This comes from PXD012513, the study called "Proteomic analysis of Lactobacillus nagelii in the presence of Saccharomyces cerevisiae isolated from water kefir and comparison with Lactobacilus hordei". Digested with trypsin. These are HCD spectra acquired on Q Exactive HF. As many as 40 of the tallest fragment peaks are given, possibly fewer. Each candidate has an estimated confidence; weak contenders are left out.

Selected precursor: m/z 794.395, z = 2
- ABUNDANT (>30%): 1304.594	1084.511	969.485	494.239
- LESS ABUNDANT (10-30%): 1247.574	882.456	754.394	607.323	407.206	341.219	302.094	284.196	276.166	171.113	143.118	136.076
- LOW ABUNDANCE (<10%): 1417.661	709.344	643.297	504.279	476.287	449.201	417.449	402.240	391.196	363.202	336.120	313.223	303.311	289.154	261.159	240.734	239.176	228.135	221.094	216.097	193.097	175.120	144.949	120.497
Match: GLIGYDSQFLSMTR
How sure: very strong
Explained intensity: 87%
Cleavages seen: 12 of 13
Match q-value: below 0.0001
Order not fixed by the main ion series: G1-L2
Fragment matches: y1 175.120 | y2 276.166 | y3 407.206 | y4 494.239 | y5 607.323 | y6 754.394 | y7 882.456 | y8 969.485 | y9 1084.511 | y10 1247.574 | y11 1304.594 | y12²⁺ 709.344 | b2 171.113 | b3 284.196 | b4 341.219 | b5 504.279 | a2 143.118 | a4 313.223 | a5 476.287 | int. GY-CO 193.097 | int. SQ 216.097 | int. GY 221.094 | int. FL 261.159 | int. GYD 336.120 | int. IGYD 449.201 | imm. Y 136.076